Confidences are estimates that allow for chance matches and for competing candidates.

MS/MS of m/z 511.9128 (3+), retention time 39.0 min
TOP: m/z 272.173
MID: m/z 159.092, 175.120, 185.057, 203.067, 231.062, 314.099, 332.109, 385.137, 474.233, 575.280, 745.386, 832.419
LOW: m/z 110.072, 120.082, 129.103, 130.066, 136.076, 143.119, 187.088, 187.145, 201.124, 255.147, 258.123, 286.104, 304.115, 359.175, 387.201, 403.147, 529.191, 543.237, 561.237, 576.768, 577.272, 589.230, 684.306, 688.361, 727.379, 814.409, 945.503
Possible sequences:
* DDTAWLSGLTSDPR: high
Formula: C65H100N18O25 | Theoretical neutral mass: 1532.7107 Da | Mass error: +3.8 ppm | Share of listed intensity explained: 84% | Bond coverage: 12 of 13 | From protein: BRISC and BRCA1-A complex member 1 (BABAM1, Q9NWV8) | Residues: 151-164 | Measured neutral mass: 1532.717 Da
Peak annotations: {"imm. W": 159.092, "y1": 175.120, "internal LS": 201.124, "a2": 203.067, "b2": 231.062, "y2-NH3": 255.147, "internal AW": 258.123, "y2": 272.173, "a3": 304.115, "b3-H2O": 314.099, "b3": 332.109, "internal TAW": 359.175, "b4-H2O": 385.137, "y3": 387.201, "b4": 403.147, "y4": 474.233, "y5": 575.280, "b5": 589.230, "b6-H2O": 684.306, "y6": 688.361, "y7-H2O": 727.379, "y7": 745.386, "y8-H2O": 814.409, "y8": 832.419, "y9": 945.503}

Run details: Source species: Homo sapiens. Peptides were fragmented with HCD.